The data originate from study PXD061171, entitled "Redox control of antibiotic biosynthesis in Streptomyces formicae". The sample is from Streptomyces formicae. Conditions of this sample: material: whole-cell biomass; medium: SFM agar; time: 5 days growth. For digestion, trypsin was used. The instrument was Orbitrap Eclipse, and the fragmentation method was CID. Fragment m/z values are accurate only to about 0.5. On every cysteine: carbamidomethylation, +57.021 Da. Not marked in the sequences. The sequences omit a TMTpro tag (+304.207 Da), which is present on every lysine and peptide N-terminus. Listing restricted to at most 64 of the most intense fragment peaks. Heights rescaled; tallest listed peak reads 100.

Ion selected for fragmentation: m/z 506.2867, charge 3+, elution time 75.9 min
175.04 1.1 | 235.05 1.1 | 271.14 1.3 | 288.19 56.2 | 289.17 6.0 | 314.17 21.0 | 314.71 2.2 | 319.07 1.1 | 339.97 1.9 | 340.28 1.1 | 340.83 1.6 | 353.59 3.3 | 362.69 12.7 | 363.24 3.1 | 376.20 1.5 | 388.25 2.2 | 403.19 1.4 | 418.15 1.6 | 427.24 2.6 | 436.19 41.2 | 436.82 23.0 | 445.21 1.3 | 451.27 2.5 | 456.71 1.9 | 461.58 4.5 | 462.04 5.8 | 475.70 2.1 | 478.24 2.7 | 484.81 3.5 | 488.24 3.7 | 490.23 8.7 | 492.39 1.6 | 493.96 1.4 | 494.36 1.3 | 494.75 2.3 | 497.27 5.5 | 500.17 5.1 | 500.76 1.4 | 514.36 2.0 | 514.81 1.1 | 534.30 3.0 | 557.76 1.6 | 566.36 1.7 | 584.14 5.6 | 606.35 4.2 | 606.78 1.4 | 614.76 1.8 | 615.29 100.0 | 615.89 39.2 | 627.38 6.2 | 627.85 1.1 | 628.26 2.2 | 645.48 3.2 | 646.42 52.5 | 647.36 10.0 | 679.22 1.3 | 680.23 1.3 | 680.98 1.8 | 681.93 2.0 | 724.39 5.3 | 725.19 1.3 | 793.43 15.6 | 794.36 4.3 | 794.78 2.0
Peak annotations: 288.19 -> y2, 314.17 -> y5++, 362.69 -> y6++, 427.24 -> y7-H2O++, 436.19 -> y7++, 490.23 -> y4, 606.35 -> b8-H2O++, 615.29 -> b8++, 627.38 -> y5, 646.42 -> b3, 647.36 -> b3 M+1, 724.39 -> y6, 725.19 -> y6 M+1, 793.43 -> b4, 794.36 -> b4 M+1
Sequence: ILDFPHSDLR (99%)
Elemental formula: C63[13C]7H110N16[15N]2O19; Calculated mass: 1515.8370 Da; Mass error: +0.8 ppm; Explained intensity: 67%; Cleavages seen: 5 of 9; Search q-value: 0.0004; Protein's organism: Streptomyces formicae; Order not shown by the fragments: I1-D3, S7-D8, L9-R10